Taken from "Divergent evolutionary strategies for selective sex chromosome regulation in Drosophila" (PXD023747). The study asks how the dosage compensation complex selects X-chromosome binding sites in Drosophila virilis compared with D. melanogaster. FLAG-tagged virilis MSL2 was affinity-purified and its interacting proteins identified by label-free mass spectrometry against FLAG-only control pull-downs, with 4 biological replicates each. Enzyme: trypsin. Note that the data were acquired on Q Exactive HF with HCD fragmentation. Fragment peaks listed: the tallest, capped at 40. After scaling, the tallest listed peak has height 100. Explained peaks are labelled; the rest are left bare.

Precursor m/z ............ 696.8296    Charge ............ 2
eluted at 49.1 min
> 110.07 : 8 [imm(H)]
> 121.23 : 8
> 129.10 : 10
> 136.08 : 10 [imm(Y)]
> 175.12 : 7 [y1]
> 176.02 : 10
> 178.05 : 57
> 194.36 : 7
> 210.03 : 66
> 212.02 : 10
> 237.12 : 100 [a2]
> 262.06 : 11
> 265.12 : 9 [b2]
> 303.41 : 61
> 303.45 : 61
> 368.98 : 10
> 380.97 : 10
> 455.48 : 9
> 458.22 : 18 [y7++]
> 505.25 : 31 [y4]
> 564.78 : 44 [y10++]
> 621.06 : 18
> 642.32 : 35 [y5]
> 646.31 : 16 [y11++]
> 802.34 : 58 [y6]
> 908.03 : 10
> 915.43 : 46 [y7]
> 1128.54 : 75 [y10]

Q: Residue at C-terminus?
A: Arginine (R)

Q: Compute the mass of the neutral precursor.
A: Take the m/z, subtract 1.00728, multiply what remains by 2, and you get 1391.645 Da.

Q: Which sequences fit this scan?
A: TYGGVLC(+57.02)HGC(+57.02)LR
Chance of being right: 0.99
Competing matches: none close

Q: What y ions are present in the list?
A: y1, y4, y5, y6, y7, y10 and y11.

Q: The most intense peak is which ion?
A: At m/z 237.12: a2, corresponding to the first 2 residues (TY), charge 1+, minus CO.

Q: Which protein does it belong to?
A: Large ribosomal subunit protein eL34 (Dvir\GJ23314, B4LYT3), residues 75 to 86.

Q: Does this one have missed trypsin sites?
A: None present.